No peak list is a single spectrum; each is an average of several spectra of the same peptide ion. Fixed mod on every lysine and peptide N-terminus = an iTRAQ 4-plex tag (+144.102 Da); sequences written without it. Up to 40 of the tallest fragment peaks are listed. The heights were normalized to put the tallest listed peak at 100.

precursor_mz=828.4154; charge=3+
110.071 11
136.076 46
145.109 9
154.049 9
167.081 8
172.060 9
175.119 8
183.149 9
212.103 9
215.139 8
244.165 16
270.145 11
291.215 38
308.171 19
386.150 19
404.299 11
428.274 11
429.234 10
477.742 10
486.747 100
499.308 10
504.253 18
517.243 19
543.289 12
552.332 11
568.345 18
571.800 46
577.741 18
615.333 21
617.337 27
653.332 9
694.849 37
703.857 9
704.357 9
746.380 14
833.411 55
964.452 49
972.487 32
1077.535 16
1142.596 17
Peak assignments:
m/z 486.747: b7++
m/z 833.411: y7
m/z 964.452: y8
m/z 571.800: b9++
m/z 136.076: Y immonium
m/z 694.849: b11-H2O++
m/z 972.487: b7
m/z 617.337: y5
m/z 615.333: b4
m/z 308.171: b4++
m/z 504.253: y4
m/z 1142.596: b9
m/z 1077.535: y9
m/z 746.380: y6
m/z 543.289: b8++
m/z 429.234: b6++
m/z 477.742: b7-H2O++
m/z 145.109: intact tag
m/z 653.332: b10++
m/z 704.357: b11++ isotope
m/z 703.857: b11++
m/z 175.119: y1
m/z 215.139: int(TI)
Possible sequences:
- RAQDIEDIGYTIMSELNSQR - 99%
PTMs: only the fixed ones
Molecular formula: C101[13C]3H171N30[15N]O37S
Order taken from the database: R1-D4, I5-E6, N17-Q19

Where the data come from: The sample material stems from Plasmodium falciparum. For these spectra the fragmentation method was HCD.